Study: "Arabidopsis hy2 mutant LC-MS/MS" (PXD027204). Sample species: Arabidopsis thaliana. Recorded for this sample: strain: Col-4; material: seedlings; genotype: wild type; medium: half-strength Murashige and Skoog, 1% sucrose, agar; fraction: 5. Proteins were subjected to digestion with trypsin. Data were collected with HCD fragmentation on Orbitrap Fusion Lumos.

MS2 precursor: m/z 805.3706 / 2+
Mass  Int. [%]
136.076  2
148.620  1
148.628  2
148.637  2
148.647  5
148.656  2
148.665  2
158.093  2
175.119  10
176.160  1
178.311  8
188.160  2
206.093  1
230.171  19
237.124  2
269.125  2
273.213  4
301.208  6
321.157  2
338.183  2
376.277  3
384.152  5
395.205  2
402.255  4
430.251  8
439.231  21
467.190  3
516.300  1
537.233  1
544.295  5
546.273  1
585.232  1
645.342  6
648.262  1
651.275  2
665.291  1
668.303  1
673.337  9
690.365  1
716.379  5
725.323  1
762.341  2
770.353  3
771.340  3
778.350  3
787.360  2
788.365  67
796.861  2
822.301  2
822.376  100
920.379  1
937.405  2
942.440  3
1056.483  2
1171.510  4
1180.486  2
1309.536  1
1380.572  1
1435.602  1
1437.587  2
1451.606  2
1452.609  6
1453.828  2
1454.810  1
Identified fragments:
  822.376 y7+
  788.365 b5+
  439.231 y3+
  230.171 tag ion
  175.119 y1+
  673.337 b4+
  430.251 b2+
  301.208 b1+
  645.342 a4+
  384.152 internal-DPGN
  544.295 b3+
  1171.510 b9+
  273.213 a1+
  402.255 a2+
  771.340 b5-NH3+
  942.440 b7+
  770.353 b5-H2O+
  321.157 y2-NH3+
  136.076 imm. Y
  269.125 internal-PGN
  796.861 prec-NH3++
  1180.486 y10+
  338.183 y2+
  651.275 y5-NH3+
  1056.483 b8+
  937.405 y8+
  158.093 y1-NH3+
  516.300 a3+
  1309.536 y11+
  725.323 y6+
  537.233 y4-NH3+
  668.303 y5+
  648.262 internal-PGNDTY
  920.379 y8-NH3+
Candidate sequences:
1) [TMT6plex]-AENEDPGNDTYR - 0.99
Elemental formula: C63[13C]4H101N18[15N]O27 | Precursor error: +3.0 ppm | Explained intensity: 81% | Cleavages seen: 11 of 11 | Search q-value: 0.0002 | Measured neutral mass: 1608.727 Da